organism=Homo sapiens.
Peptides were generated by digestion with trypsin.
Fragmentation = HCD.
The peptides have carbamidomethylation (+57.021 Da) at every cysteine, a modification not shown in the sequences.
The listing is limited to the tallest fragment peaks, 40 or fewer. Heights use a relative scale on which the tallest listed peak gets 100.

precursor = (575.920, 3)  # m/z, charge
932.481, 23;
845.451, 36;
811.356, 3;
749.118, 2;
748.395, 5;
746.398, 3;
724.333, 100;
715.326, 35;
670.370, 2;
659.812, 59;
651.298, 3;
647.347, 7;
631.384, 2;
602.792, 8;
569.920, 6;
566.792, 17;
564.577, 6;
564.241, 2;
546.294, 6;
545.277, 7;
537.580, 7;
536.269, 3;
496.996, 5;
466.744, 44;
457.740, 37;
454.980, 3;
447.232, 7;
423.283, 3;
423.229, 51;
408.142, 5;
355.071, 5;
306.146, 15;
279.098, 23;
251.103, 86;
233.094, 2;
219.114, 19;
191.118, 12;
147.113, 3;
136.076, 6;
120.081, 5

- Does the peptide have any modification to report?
  Yes, it carries deamidation on N9.

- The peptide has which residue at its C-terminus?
  Lysine, i.e. K.

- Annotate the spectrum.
  136.076 [Imm-Y]; 147.113 [y1]; 251.103 [a2]; 279.098 [b2]; 408.142 [b3]; 536.269 [y9-H2O++]; 537.580 [y13+++]; 545.277 [y9++]; 569.920 [prec-H2O+++]; 602.792 [y10++]; 631.384 [y5]; 651.298 [y11-NH3++]; 659.812 [y11++]; 715.326 [y12-H2O++]; 724.333 [y12++]; 746.398 [y6]

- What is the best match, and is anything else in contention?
  DYENDEDVN[Deamidated]KQLDK (confidence 90%) or DYENDEDVNKQ[Deamidated]LDK (confidence 10%)